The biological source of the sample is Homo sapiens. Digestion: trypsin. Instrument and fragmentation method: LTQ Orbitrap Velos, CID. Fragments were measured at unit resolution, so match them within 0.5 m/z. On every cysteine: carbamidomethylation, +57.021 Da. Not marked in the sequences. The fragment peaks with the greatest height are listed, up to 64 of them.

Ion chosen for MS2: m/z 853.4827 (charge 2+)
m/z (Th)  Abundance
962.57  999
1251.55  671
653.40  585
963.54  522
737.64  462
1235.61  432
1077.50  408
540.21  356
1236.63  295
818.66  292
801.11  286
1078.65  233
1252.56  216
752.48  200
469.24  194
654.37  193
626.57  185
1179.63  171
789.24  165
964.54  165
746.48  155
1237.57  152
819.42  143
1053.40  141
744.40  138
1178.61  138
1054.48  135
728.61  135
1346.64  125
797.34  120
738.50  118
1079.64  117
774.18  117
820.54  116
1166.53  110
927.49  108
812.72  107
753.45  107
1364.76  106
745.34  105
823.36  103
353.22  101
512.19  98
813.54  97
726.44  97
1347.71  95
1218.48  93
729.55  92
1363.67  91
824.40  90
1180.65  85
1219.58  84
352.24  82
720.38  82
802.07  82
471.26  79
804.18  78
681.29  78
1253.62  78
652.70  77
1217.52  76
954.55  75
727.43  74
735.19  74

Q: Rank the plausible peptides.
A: ITQQGTDPLVLAVQSK[+8.0142]
ID confidence: 99%
Next best: n/a

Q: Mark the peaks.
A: 469.24 is y4, 540.21 is y5, 653.40 is y6, 752.48 is y7, 962.57 is y9, 1077.50 is y10, 1178.61 is y11, 1235.61 is y12, 1363.67 is y13, 746.48 is y14(2+), 471.26 is b4, 744.40 is b7, 954.55 is b9, 1053.40 is b10, 1166.53 is b11, 352.24 is y3-H2O, 353.22 is y3-NH3, 735.19 is y7-NH3, 1217.52 is y12-H2O, 1346.64 is y13-NH3, 737.64 is y14-H2O(2+), 823.36 is b8-H2O, 654.37 is y6 isotope, 753.45 is y7 isotope, 963.54 is y9 isotope, 1078.65 is y10 isotope, 1236.63 is y12 isotope, 1347.71 is y13-NH3 isotope

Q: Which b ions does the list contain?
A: b4, b7, b9, b10 and b11.